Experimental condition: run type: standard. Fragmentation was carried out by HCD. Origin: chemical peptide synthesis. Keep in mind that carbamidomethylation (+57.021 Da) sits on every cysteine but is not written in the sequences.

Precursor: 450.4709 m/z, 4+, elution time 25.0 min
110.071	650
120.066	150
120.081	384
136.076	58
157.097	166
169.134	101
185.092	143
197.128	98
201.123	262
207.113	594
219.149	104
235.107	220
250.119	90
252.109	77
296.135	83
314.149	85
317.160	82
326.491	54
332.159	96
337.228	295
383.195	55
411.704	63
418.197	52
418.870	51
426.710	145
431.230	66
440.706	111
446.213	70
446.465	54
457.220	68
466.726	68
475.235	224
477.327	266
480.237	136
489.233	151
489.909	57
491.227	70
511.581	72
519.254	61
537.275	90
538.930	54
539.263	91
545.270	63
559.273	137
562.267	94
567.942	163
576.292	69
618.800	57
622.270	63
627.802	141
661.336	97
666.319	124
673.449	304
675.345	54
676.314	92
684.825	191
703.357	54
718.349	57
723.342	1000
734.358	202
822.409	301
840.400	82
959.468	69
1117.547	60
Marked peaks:
120.066 y1 +T
537.275 y4 +RNF
666.319 y5 +E
723.342 y6 +G
822.409 y7 +V
959.468 y8 +H
480.237 y8 2+
1117.547 y10 +SA
559.273 y10 2+
627.802 y11 2+ +H
418.870 y11 3+
684.825 y12 2+ +N
734.358 y13 2+ +V
489.909 y13 3+
538.930 y14 3+ +F
567.942 y15 3+ +S
185.092 b2 +PS
332.159 b3 +F
431.230 b4 +V
545.270 b5 +N
840.400 b8 +HSA
489.233 b9 2+ +H
326.491 b9 3+
511.581 b14 3+
618.800 y11-H2O 2+
676.314 y12-NH3 2+
314.149 b3-H2O
157.097 a2
446.213 precursor-NH3 4+
207.113 internal SF-CO
235.107 internal SF
252.109 internal NH
296.135 internal HSA
110.071 Imm-H
120.081 Imm-F
446.465 precursor-NH3 4+ 13C
539.263 y14 3+ 13C
Top hit: PSFVNHSAHVGERNFT [firm, 99%]
PTMs: none
Chemical formula: C79H115N25O24
Monoisotopic mass: 1797.8547 Da
Mass error: -0.1 ppm
Intensity explained: 67%
Precursor neutral mass: 1797.854 Da